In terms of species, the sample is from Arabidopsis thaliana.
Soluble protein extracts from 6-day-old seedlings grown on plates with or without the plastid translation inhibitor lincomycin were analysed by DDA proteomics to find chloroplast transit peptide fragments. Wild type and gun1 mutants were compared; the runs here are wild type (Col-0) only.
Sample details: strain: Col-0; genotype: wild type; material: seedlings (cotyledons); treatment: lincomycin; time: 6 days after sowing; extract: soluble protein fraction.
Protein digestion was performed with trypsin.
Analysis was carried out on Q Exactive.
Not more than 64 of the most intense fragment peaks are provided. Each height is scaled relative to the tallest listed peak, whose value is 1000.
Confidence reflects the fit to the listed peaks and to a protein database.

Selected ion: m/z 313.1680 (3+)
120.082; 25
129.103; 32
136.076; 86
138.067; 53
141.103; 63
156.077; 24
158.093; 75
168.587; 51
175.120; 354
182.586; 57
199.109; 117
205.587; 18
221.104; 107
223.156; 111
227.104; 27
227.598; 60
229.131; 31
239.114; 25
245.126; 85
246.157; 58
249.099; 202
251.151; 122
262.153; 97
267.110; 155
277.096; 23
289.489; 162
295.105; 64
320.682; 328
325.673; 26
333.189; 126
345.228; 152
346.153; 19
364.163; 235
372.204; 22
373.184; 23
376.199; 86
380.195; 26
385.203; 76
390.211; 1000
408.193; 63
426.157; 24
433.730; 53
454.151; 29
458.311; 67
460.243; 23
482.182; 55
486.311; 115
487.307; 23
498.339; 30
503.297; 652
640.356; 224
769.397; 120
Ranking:
1. APEHLGASR - 99%
Backbone bonds with an ion: 8 of 8; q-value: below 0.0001; Stretches of unproven order: none
Marked peaks: a2 at 141.103, y1-17 at 158.093, y1 at 175.120, int. PE-28 at 199.109, int. HL-28 at 223.156, int. PE at 227.104, int. EH-28 at 239.114, y2-17 at 245.126, int. EH-18 at 249.099, int. HL at 251.151, y2 at 262.153, int. EH at 267.110, y8(3+) at 289.489, y6(2+) at 320.682, y3 at 333.189, int. PEH-18 at 346.153, int. PEH at 364.163, y4-18 at 372.204, y4-17 at 373.184, y7-18(2+) at 376.199, int. EHL at 380.195, y7(2+) at 385.203, y4 at 390.211, y8(2+) at 433.730, y5 at 503.297, y6 at 640.356, y7 at 769.397